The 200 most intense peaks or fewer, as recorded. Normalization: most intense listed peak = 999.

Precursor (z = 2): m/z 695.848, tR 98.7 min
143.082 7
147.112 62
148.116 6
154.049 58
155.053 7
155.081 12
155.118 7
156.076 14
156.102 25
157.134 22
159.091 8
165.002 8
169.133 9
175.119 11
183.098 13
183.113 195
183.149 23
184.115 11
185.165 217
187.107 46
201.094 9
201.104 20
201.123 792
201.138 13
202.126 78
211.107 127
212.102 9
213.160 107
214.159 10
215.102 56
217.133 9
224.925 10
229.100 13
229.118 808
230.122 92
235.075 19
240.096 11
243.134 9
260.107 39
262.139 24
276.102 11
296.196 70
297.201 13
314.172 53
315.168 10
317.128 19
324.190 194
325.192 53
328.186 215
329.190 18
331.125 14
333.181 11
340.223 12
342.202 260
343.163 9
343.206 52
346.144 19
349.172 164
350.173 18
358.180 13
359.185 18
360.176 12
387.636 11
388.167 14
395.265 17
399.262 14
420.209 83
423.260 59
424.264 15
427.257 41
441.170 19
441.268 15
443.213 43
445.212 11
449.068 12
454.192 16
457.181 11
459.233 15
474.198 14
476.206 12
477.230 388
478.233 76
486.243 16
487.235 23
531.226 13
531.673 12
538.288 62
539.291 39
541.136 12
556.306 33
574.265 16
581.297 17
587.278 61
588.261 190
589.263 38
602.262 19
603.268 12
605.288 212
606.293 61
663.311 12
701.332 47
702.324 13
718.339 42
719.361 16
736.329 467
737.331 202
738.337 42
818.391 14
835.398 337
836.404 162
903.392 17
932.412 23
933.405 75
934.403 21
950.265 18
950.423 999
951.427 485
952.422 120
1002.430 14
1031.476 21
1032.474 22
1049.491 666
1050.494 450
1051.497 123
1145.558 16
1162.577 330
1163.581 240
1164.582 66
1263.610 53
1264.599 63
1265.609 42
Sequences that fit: {"EVIVDVMQGASDK": 0.99}
PTMs: none
Theoretical neutral mass: 1389.6810 Da
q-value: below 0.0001
Protein's organism: Bdellovibrio bacteriovorus
Measured neutral mass: 1389.681 Da
Residues whose order the peaks leave open: E1-V2
Fragment assignments: 147.112 y1, 148.116 y1 iso1, 185.165 VI-CO internal, 187.107 VD-CO internal, 201.123 a2, 202.126 a2 iso1, 211.107 b2-H2O, 213.160 VI internal, 215.102 VD internal, 229.118 b2, 230.122 b2 iso1, 260.107 MQ internal, 262.139 y2, 314.172 VDV internal, 317.128 MQG internal, 324.190 b3-H2O, 325.192 b3-H2O iso1, 328.186 IVD internal, 329.190 IVD internal iso1, 331.125 GASD internal, 342.202 b3, 343.206 b3 iso1, 346.144 DVM internal, 349.172 y3, 350.173 y3 iso1, 388.167 MQGA internal, 420.209 y4, 423.260 b4-H2O, 424.264 b4-H2O iso1, 427.257 VIVD internal, 441.268 b4, 445.212 VDVM internal, 474.198 DVMQ internal, 477.230 y5, 478.233 y5 iso1, 538.288 b5-H2O, 539.291 b5-H2O iso1, 587.278 y6-H2O, 588.261 y6-NH3, 589.263 y6-NH3 iso1, 605.288 y6, 606.293 y6 iso1, 736.329 y7, 737.331 y7 iso1, 738.337 y7 iso2, 835.398 y8, 836.404 y8 iso1, 932.412 y9-H2O, 933.405 y9-NH3, 934.403 y9-NH3 iso1, 950.423 y9, 951.427 y9 iso1, 952.422 y9 iso2, 1031.476 y10-H2O, 1032.474 y10-NH3, 1049.491 y10, 1050.494 y10 iso1, 1051.497 y10 iso2, 1145.558 y11-NH3, 1162.577 y11, 1163.581 y11 iso1, 1164.582 y11 iso2

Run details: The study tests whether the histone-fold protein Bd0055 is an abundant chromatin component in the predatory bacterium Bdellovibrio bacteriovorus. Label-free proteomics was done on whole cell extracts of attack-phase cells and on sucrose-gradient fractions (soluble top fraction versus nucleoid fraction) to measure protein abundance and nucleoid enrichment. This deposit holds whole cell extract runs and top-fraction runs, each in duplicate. Sample details: organism: Bdellovibrio bacteriovorus; material: cells; extract: whole cell extract; method: Q Exactive, HCD, 120 min gradient. Protease used: trypsin. Fragmentation was done with HCD.